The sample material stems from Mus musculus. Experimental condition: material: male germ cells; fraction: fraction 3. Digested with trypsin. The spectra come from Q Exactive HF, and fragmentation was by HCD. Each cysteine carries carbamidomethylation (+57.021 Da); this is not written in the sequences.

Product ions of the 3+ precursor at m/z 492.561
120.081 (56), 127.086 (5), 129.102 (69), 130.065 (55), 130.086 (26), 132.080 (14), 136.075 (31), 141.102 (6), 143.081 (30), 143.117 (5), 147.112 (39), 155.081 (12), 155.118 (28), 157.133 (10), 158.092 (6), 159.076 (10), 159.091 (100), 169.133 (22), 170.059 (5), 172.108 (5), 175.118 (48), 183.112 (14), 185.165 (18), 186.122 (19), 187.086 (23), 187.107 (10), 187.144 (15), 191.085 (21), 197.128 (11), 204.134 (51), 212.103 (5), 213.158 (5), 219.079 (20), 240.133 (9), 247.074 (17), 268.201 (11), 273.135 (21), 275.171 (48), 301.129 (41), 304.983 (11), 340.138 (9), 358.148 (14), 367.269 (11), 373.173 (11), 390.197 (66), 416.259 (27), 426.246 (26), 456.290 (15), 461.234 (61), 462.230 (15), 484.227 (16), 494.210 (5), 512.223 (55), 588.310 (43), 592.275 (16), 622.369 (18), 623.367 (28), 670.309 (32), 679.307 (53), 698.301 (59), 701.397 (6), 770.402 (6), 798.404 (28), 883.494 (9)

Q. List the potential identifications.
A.
#1 HYGPGWVSMAN[Deamidated]AGK | very strong, 99%

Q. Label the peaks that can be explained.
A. 127.086 is int GP-CO, 129.102 is y1-H2O+, 130.086 is y1-NH3+, 136.075 is Y immonium, 147.112 is y1+, 155.081 is int GP, 159.091 is W immonium, 186.122 is y2-H2O+, 187.086 is y4-NH3++, 187.107 is y2-NH3+, 191.085 is int SM-CO, 204.134 is y2+, 212.103 is int GPG, 219.079 is int SM, 273.135 is a2+, 275.171 is y3+, 301.129 is b2+, 340.138 is b3-H2O+, 358.148 is b3+, 373.173 is y4-NH3+, 390.197 is y4+, 461.234 is y5+, 484.227 is a5+, 494.210 is b5-H2O+, 512.223 is b5+, 592.275 is y6+, 670.309 is a6+, 679.307 is y7+, 698.301 is b6+

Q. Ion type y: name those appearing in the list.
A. y1, y2, y3, y4, y5, y6 and y7.

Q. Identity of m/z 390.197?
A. The annotation at m/z 390.197 is y4+, which stands for the last 4 residues (NAGK), charge 1+.

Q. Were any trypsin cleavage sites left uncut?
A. No, none.

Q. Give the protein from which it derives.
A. Peptidyl-prolyl cis-trans isomerase B (Ppib, P24369), residues 132 to 145.